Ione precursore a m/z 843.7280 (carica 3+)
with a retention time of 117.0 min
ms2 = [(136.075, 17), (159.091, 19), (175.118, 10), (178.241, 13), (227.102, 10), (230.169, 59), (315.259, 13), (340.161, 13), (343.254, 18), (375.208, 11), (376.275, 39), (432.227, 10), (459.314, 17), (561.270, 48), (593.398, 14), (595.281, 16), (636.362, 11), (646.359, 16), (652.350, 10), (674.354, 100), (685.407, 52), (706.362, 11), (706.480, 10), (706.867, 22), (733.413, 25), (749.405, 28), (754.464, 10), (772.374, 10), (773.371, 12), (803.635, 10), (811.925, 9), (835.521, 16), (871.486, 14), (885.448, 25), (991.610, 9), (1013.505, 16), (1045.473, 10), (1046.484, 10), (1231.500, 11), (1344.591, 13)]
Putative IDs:
1. (tmt)-SDELPNQMSM(ox)TDWPEM(ox)K(tmt) (50%)
2. (tmt)-SDELPNQM(ox)SMTDWPEM(ox)K(tmt) (45%)
The fragments leave the site open.
Source protein: Alpha-methylacyl-CoA racemase (SLC45A2, A0ABI7Y157)
Protein's organism: Felis catus
Annotated peaks, assuming the first: 674.354: b4; 230.169: cleaved tag; 685.407: y4-CH4SO; 561.270: b3; 376.275: y1; 749.405: y4; 885.448: b6; 159.091: W immonium; 459.314: y2-CH4SO; 1013.505: b7; 646.359: a4; 871.486: y5-CH4SO; 340.161: internal-PNQ; 375.208: y4++; 652.350: y3; 432.227: b2

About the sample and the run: Sampled organism(s): Felis catus. Sample conditions: material: kidney cortex. Proteolytic enzyme: trypsin. For these measurements the instrument was Orbitrap Fusion Lumos.